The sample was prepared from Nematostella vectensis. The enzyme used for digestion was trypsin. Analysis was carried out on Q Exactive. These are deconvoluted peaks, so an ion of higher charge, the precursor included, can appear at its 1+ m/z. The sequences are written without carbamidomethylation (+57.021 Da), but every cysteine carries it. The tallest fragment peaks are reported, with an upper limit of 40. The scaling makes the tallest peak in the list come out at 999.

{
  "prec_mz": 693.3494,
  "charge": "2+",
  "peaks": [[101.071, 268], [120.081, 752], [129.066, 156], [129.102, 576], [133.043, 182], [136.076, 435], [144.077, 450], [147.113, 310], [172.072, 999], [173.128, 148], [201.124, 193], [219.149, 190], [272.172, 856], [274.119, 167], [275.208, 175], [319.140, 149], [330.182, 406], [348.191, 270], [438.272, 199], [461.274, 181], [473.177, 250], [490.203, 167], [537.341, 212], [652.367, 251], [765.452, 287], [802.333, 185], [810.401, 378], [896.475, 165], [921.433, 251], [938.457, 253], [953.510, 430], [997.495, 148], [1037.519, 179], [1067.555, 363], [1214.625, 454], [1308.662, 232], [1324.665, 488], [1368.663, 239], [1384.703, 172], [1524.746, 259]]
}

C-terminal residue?
That is lysine (K).

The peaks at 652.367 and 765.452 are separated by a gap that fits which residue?
Here the gap is 113.085, a match for leucine or isoleucine (L/I) with its residue mass of 113.084.

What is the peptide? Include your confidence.
- [Carbamyl]-QFNGMIDVYKK (confidence 90%)

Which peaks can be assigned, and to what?
  101.071 imm. Q
  120.081 imm. F
  129.102 y1-H2O
  136.076 imm. Y
  144.077 a1
  147.113 y1
  172.072 b1
  275.208 y2
  319.140 b2
  438.272 y3
  473.177 b4-NH3
  490.203 b4
  537.341 y4
  652.367 y5
  765.452 y6
  953.510 y8
  1067.555 y9
  1214.625 y10